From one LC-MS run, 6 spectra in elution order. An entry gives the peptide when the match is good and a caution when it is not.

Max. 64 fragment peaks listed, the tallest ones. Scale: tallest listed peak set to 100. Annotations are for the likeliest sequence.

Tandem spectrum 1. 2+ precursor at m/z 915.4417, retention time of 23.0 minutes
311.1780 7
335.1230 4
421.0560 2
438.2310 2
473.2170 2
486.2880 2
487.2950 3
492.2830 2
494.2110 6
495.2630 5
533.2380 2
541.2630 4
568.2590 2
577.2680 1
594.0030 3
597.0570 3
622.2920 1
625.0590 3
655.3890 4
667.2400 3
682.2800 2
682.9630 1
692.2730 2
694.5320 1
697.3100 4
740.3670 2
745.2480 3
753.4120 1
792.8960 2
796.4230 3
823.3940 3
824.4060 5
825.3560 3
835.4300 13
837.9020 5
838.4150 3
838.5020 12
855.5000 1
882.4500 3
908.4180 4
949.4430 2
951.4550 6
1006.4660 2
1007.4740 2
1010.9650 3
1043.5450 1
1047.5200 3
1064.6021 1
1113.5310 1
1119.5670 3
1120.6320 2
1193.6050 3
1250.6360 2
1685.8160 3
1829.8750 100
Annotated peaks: y5 = 494.2110, y7 = 682.2800, y10 = 949.4430, y11 = 1006.4660, y12 = 1119.5670, b8 = 824.4060, b18^2 = 837.9020, b6-18 = 622.2920, precursor = 1829.8750
Candidate: [-17.0265]-QKAEEAAIGGPITSSGGHH (90%)

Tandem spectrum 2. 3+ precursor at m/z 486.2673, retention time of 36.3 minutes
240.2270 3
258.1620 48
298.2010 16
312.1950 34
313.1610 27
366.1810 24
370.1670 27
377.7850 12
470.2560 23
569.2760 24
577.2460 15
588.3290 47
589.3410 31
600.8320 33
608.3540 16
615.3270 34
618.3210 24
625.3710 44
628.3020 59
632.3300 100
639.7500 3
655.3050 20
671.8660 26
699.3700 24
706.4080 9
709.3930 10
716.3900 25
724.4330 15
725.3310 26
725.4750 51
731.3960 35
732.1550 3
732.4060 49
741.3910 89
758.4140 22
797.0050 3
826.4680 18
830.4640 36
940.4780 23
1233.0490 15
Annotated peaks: y5 = 588.3290, y6 = 716.3900, y10^2 = 615.3270, y11^2 = 671.8660, b5 = 628.3020, b6 = 741.3910, b8 = 940.4780, y6-17 = 699.3700
Candidate: NLREDLQAQLEK (99%)

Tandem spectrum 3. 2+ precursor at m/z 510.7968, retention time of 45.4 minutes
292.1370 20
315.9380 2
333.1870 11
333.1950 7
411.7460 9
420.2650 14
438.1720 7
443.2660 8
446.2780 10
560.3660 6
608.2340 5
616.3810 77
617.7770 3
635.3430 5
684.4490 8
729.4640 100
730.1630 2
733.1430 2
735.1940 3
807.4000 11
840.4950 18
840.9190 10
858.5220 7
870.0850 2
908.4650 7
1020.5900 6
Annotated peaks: y3 = 333.1870, y4 = 446.2780, y6 = 616.3810, y7 = 729.4640, y8-17 = 840.4950, y8-18^2 = 420.2650, precursor = 1020.5900
Candidate: YQIGLLSAR (98%)

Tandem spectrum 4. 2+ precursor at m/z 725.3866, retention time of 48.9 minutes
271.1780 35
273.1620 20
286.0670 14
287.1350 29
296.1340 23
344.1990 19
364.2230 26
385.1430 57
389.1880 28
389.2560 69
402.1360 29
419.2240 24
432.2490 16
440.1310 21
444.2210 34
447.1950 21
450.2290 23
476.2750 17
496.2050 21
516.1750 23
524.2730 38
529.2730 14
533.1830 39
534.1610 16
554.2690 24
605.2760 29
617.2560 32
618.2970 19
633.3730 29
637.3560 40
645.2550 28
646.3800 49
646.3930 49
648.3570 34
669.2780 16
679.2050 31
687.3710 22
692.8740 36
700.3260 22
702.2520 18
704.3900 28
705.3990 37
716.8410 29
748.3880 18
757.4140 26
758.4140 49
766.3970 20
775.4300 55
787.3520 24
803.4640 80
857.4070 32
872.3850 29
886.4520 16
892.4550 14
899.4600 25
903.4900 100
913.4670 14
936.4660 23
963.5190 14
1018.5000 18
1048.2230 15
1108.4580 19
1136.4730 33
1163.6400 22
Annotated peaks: y3 = 389.2560, y6 = 646.3930, y7 = 775.4300, y8 = 903.4900, y10 = 1163.6400, b3 = 287.1350, y2-17 = 271.1780, y7-18 = 757.4140, y11-18^2 = 637.3560, b5-18 = 529.2730
Candidate: SAQFIQESVATLR (90%)

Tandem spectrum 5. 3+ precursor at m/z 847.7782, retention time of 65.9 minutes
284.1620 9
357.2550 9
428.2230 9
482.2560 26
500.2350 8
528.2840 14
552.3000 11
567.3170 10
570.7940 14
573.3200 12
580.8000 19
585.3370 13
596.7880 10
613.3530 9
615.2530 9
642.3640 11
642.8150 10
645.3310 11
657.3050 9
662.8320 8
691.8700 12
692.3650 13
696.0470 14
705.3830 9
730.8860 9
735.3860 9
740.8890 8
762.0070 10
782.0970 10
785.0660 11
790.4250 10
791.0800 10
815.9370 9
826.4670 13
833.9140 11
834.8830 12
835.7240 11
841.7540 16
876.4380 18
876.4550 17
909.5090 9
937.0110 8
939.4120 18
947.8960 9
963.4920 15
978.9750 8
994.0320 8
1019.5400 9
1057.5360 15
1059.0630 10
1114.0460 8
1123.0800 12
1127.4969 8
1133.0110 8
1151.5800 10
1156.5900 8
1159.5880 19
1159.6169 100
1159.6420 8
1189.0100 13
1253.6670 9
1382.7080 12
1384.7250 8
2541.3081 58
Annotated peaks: y7 = 876.4550, y8 = 963.4920, y8^2 = 482.2560, y10 = 1159.6169, y21^3 = 791.0800, b11^2 = 570.7940, b12 = 1253.6670, b13 = 1382.7080, b13^2 = 691.8700, y12-17 = 1384.7250, y12-18^2 = 692.3650, precursor = 2541.3081, internal PVS = 284.1620, internal QEEL = 500.2350
Candidate: AVQEELDKLGGLEPVSPEFNITR (60%)

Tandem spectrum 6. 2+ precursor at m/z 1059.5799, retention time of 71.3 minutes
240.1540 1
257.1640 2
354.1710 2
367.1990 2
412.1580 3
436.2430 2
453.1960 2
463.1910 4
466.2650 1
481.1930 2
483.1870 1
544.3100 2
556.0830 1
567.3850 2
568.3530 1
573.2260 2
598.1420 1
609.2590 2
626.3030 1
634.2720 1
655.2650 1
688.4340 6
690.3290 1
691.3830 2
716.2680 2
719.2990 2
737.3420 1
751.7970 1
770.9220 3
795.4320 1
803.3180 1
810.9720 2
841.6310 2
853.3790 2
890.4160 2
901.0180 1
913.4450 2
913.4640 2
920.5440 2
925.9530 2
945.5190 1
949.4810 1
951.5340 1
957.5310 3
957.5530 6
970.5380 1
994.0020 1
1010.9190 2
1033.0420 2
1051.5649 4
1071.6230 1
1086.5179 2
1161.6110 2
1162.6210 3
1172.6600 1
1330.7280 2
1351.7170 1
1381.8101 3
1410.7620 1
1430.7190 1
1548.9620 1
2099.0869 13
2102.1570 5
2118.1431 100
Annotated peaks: y6 = 688.4340, y9 = 957.5310, y13 = 1381.8101, y16^2 = 901.0180, y17^2 = 951.5340, b4 = 481.1930, b5 = 609.2590, b6 = 737.3420, b10 = 1161.6110, b13 = 1430.7190, y15-17^2 = 810.9720, b4-18 = 463.1910, a4 = 453.1960, precursor = 2118.1431, b10 iso1 = 1162.6210
Candidate: [+42.0106]-SSTYQKPITIPGDFPAILK (90%)

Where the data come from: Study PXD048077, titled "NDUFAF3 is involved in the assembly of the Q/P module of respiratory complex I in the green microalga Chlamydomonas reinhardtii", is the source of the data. The sample analysed here came from Chlamydomonas reinhardtii. Recorded for this sample: material: purified mitochondria; extract: immunoprecipitation eluate. Proteolytic enzyme: trypsin. Note that the instrument was Q Exactive.